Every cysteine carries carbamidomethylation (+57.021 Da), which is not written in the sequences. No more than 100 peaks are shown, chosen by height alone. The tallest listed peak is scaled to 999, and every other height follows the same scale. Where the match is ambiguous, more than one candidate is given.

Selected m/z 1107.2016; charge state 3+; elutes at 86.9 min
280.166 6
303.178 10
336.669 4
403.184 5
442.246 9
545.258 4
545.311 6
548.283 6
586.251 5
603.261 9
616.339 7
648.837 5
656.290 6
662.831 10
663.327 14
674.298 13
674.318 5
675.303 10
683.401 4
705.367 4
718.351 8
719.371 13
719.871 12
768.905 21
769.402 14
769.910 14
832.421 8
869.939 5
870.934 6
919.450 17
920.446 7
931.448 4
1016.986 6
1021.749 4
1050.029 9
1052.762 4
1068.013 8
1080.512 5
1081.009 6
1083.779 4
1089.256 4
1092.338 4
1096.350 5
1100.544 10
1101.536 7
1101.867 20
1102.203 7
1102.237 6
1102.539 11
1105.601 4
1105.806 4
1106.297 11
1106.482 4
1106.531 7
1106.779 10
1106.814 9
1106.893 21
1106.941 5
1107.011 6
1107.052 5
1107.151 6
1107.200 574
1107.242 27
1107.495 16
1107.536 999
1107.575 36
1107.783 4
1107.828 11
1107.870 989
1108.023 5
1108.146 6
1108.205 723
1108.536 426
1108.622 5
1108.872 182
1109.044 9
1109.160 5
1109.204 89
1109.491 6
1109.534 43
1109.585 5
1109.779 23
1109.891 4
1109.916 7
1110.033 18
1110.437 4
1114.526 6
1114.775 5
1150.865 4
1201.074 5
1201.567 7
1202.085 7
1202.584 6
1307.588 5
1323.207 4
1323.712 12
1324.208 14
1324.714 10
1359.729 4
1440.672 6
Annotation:
  303.178 y3 +AGR
  545.311 y5 +LE
  616.339 y6 +A
  832.421 y8 +SE
  919.450 y9 +S
  442.246 b4
  718.351 b6 +EF
  662.831 b11++
  719.371 b12++ +L
  768.905 b13++ +V
  869.939 b15++ +SD
  1080.512 b18++ +EYE
  1201.074 b20++ +QL
  1107.200 precursor+++
  663.327 b11++ 13C
  719.871 b12++ 13C
  769.402 b13++ 13C
  769.910 b13++ 13C2
  920.446 y9 13C
  1081.009 b18++ 13C
  1107.536 precursor+++ 13C
  1201.567 b20++ 13C
Call: ARVDEFPLCVHLVSDEYEQLSSEALEAGR [very strong]
Chemical formula: C143H223N39O50S
Theoretical neutral mass: 3318.5827 Da
Backbone bonds with an ion: 12 of 28
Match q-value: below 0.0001

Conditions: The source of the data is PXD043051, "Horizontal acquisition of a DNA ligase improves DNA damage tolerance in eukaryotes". Taxon: Adineta vaga. Recorded for this sample: material: whole animal soluble protein extract. Protease for the digest: trypsin. Instrument for these spectra: timsTOF Pro.